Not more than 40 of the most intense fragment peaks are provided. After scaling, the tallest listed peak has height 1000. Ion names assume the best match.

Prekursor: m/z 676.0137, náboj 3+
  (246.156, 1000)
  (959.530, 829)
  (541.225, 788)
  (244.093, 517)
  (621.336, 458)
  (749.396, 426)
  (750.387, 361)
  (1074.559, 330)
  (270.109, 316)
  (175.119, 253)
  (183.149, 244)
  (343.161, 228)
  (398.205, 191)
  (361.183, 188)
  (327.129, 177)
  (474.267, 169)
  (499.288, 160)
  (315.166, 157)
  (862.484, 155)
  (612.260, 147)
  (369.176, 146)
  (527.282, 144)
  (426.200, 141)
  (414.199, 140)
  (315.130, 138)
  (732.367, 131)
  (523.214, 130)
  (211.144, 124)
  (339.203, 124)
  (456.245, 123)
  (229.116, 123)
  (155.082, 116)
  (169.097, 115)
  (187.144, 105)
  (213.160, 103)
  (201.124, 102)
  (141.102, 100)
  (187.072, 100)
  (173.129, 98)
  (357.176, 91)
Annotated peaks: [(175.119, "y(1)+"), (246.156, "y(2)+"), (361.183, "y(3)+"), (474.267, "y(4)+"), (621.336, "y(5)+"), (749.396, "y(6)+"), (862.484, "y(7)+"), (959.530, "y(8)+"), (1074.559, "y(9)+"), (244.093, "b(3)+"), (343.161, "b(4)+"), (456.245, "b(5)+"), (527.282, "b(6)+"), (732.367, "y(6)-NH3+"), (315.166, "a(4)+"), (499.288, "a(6)+"), (141.102, "int AP-CO"), (155.082, "int PG"), (169.097, "int AP"), (183.149, "int PL-CO"), (187.072, "int GE"), (201.124, "int EV-CO"), (211.144, "int PL"), (213.160, "int VL"), (229.116, "int EV"), (270.109, "int PGD"), (327.129, "int PGDG"), (339.203, "int PLQ"), (369.176, "int GVDP"), (426.200, "int PGDGV"), (541.225, "int PGDGVD")]
Proposed sequence: GGEVLAPGDGVDPLQFIDAR, probability 0.99
Modified residues: none; Elemental formula: C89H140N24O30; Backbone bonds with an ion: 13 of 19; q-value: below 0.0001; Neutral mass: 2025.019 Da

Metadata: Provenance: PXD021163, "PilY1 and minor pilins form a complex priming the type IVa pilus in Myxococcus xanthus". The material is from Myxococcus xanthus DK 1622. Conditions of this sample: strain: DK1622 derivative. Protease: trypsin. Instrument | Q Exactive.